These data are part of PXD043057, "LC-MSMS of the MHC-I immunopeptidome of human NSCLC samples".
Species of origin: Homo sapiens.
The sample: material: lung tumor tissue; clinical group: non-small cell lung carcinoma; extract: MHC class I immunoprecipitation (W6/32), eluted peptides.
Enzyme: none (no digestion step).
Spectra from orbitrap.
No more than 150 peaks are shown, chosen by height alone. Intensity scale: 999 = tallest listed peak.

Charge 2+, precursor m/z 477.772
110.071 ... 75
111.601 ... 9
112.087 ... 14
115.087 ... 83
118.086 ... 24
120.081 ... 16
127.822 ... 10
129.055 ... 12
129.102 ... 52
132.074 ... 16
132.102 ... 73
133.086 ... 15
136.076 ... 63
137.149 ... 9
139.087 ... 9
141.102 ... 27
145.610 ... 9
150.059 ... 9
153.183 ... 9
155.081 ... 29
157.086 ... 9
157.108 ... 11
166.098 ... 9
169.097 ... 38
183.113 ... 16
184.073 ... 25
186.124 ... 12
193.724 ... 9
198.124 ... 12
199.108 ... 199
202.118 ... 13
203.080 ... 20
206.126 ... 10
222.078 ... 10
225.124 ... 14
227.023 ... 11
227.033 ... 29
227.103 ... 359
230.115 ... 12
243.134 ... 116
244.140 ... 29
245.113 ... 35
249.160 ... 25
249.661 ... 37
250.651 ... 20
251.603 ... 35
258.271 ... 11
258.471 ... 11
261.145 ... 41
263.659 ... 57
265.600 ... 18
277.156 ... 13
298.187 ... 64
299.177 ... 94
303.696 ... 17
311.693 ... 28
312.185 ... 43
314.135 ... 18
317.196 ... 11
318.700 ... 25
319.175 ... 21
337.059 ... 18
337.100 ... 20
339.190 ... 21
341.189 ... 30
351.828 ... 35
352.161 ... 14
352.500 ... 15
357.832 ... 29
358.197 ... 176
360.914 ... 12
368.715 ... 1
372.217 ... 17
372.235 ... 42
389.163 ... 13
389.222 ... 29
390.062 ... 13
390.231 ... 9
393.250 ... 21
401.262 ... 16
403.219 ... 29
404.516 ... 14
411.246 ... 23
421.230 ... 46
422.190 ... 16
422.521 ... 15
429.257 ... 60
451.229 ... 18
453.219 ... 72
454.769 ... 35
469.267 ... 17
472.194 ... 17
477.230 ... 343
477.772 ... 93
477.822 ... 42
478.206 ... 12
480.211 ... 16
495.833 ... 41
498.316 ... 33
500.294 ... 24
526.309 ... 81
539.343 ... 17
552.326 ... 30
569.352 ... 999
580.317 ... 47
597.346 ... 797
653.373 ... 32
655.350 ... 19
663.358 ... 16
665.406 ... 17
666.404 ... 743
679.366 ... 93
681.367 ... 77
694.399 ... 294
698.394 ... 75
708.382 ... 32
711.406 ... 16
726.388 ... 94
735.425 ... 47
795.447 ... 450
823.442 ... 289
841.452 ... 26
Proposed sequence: SRKGPAPEL - very strong
Chemical formula: C41H71N13O13; Backbone bonds with an ion: 7 of 8; From protein: Splicing factor 3B subunit 2 (SF3B2, Q13435); Position in protein: 813-821; Taxon: Homo sapiens; Precursor neutral mass: 953.529 Da; Order not fixed by the main ion series: S1-R2
Identified fragments: 112.087 Imm-R-17 | 132.102 y1 | 206.126 b4-18^2 | 243.134 y2-18 | 244.140 b2 | 261.145 y2 | 263.659 b5^2 | 299.177 b6^2 | 339.190 b7-17^2 | 358.197 y3 | 372.235 b3 | 401.262 a4 | 403.219 b8-18^2 | 411.246 b4-18 | 429.257 b4 | 477.772 prec^2 | 498.316 a5 | 526.309 b5 | 569.352 a6 | 580.317 b6-17 | 597.346 b6 | 666.404 a7 | 694.399 b7 | 711.406 y7 | 795.447 a8 | 823.442 b8